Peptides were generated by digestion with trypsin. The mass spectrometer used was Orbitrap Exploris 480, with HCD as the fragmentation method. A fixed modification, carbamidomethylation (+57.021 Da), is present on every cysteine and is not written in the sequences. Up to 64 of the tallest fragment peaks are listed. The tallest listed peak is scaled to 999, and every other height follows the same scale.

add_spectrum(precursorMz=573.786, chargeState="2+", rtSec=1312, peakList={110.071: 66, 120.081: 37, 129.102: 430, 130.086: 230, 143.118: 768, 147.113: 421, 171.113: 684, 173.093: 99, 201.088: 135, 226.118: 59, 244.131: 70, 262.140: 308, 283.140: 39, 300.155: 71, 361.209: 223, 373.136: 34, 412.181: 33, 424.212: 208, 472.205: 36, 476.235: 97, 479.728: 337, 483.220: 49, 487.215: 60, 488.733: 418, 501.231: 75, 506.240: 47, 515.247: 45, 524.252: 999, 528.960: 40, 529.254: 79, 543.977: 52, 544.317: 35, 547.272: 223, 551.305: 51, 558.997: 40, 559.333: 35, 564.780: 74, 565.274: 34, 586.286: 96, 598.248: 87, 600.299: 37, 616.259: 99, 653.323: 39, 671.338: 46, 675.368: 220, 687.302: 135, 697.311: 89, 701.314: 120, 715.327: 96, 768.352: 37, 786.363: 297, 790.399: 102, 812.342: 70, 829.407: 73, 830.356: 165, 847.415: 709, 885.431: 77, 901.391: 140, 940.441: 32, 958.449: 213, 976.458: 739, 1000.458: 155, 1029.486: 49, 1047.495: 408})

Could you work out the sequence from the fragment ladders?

The precursor at m/z 573.786 with charge 2+ has a neutral mass of 1145.557 Da.

y fragments, read from the C-terminus, starting with one water and one proton (19.018):
y1 147.113: +128.095 = K
y2 262.140: +115.027 = D
y3 361.209: +99.069 = V
y4 476.235: +115.026 = D
y5 547.272: +71.037 = A
y6 675.368: +128.096 = K
y7 790.399: +115.031 = D
y8 847.415: +57.016 = G
y9 976.458: +129.043 = E
y10 1047.495: +71.037 = A
MH+ minus the last y ion: 99.07 = V

b ladder, starting at 1.007 for a proton, read from the N-terminus:
b2 171.113: +170.106 = a gap that could be A + V, or G + L/I
b3 300.155: +129.042 = E
b5 472.205: +172.050 = a gap that could be D + G
b6 600.299: +128.094 = K
b7 671.338: +71.039 = A
b8 786.363: +115.025 = D
b9 885.431: +99.068 = V
b10 1000.458: +115.027 = D
Step from the last b ion to MH+ less water: 128.10 = K

Peptide: VAEGDKADVDK | calculated mass: 1145.556 Da.

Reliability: high, 99%
Fragment annotation: y1 (147.113), y2 (262.140), y3 (361.209), y4 (476.235), y5 (547.272), y6 (675.368), y7 (790.399), y8 (847.415), y8++ (424.212), y9 (976.458), y9++ (488.733), y10 (1047.495), y10++ (524.252), b2 (171.113), b3 (300.155), b5 (472.205), b6 (600.299), b7 (671.338), b8 (786.363), b9 (885.431), b10 (1000.458), y1-H2O (129.102), y1-NH3 (130.086), y2-H2O (244.131), y8-H2O (829.407), y9-H2O (958.449), y9-H2O++ (479.728), y10-H2O (1029.486), y10-H2O++ (515.247), b7-H2O (653.323), b8-H2O (768.352), a2 (143.118), precursor-H2O++ (564.780), precursor-NH3++ (565.274), internal AE-CO (173.093), internal AE (201.088), internal AEGD (373.136)